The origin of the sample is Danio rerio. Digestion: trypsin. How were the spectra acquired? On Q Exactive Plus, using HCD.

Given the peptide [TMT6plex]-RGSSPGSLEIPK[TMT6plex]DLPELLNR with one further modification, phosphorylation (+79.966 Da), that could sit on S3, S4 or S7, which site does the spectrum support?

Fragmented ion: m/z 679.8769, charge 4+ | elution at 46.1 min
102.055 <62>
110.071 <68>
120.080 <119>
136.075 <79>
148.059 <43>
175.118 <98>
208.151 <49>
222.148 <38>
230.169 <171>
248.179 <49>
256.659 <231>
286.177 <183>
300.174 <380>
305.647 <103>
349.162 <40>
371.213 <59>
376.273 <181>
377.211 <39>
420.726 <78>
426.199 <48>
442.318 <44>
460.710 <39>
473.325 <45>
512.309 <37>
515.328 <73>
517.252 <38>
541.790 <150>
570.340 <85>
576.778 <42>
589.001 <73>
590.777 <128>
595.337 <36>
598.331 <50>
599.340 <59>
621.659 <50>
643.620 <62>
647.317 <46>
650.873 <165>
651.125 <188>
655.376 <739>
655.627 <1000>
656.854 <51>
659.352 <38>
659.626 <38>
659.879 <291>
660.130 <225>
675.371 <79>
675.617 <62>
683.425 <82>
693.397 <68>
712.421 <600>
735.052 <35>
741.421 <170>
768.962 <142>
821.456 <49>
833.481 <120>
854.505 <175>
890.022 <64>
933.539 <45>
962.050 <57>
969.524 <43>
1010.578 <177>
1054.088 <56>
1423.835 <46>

Position of the modification: S3. Written out: [TMT6plex]-RGS[Phospho]SPGSLEIPK[TMT6plex]DLPELLNR. Judged by b3++ at 305.647 and y17++ at 1054.088, the fit is to S3 and not to S4. Localization to S3 is in line with b3++ at 305.647, y15++ at 962.050 and y16++ at 1010.578; localization to S7 is not.

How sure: fairly high
Competing matches: [TMT6plex]-RGSS[Phospho]PGSLEIPK[TMT6plex]DLPELLNR [very low]
Ions assigned under the best match: 102.055 immonium E, 175.118 y1, 222.148 b2++, 230.169 tag ion, 256.659 b3-H3PO4++, 300.174 b4-H3PO4++, 305.647 b3++, 349.162 b4++, 371.213 y6++, 377.211 b6-H3PO4++, 420.726 b7-H3PO4++, 426.199 b6++, 460.710 b7-H2O++, 512.309 b3-H3PO4, 515.328 y4, 517.252 b8-H2O++, 541.790 b9-H3PO4++, 570.340 internal PK[TMT6plex]D, 590.777 b9++, 598.331 b10-H3PO4++, 599.340 b4-H3PO4, 621.659 b13+++, 647.317 b10++, 655.376 prec-H3PO4++++, 655.627 prec-H3PO4++++ 13C, 659.352 b14+++, 675.371 prec-H2O++++, 675.617 prec-NH3++++, 683.425 internal IPK[TMT6plex]D, 712.421 y10++, 741.421 y6, 768.962 y11++, 833.481 y12++, 854.505 y7, 890.022 y13++, 933.539 y14++, 962.050 y15++, 969.524 y8, 1010.578 y16++, 1054.088 y17++, 1423.835 y10